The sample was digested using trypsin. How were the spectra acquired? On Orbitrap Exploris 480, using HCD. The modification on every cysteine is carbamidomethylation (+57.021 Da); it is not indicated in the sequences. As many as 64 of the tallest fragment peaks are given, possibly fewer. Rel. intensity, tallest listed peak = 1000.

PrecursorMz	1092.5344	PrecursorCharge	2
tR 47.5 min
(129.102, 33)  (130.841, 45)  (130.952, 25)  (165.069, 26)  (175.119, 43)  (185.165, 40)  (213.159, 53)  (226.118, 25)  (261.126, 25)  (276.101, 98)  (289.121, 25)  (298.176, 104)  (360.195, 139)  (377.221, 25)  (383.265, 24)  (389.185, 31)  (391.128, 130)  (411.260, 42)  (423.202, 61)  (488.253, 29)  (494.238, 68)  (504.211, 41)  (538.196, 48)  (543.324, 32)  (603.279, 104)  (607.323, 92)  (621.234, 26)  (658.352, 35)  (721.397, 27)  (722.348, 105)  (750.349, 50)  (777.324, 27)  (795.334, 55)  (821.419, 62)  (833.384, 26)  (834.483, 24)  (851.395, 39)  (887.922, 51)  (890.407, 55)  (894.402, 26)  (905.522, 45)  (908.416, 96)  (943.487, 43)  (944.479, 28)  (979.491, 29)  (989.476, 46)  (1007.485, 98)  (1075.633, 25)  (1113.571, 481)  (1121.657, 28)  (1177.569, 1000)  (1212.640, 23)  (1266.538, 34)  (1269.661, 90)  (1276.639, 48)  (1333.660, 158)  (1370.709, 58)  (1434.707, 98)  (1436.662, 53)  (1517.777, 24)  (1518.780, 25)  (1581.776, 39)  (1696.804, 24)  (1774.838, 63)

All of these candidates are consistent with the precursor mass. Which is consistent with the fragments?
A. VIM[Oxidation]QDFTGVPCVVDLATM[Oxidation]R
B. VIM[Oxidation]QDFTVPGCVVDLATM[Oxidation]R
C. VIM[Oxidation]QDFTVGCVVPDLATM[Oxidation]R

Which one? A, VIM[Oxidation]QDFTGVPCVVDLATM[Oxidation]R.

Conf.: highly likely, 90%
Matched peaks: 175.119 y1, 185.165 a2, 213.159 b2, 261.126 int. IM[Oxidation], 276.101 int. M[Oxidation]Q, 360.195 b3, 389.185 int. IM[Oxidation]Q, 391.128 int. M[Oxidation]QD, 423.202 y3, 488.253 b4, 494.238 y4, 504.211 int. IM[Oxidation]QD, 538.196 int. M[Oxidation]QDF, 543.324 y5-CH4SO, 603.279 b5, 607.323 y5, 658.352 y6-CH4SO, 722.348 y6, 750.349 b6, 821.419 y7, 833.384 b7-H2O, 851.395 b7, 890.407 b8-H2O, 908.416 b8, 943.487 b9-CH4SO, 979.491 a9, 989.476 b9-H2O, 1007.485 b9, 1113.571 y10-CH4SO, 1177.569 y10, 1212.640 y11-CH4SO, 1269.661 y12-CH4SO, 1276.639 y11, 1333.660 y12, 1370.709 y13-CH4SO, 1434.707 y13, 1517.777 y14-CH4SO, 1518.780 y14-CH4SO+i, 1581.776 y14, 1696.804 y15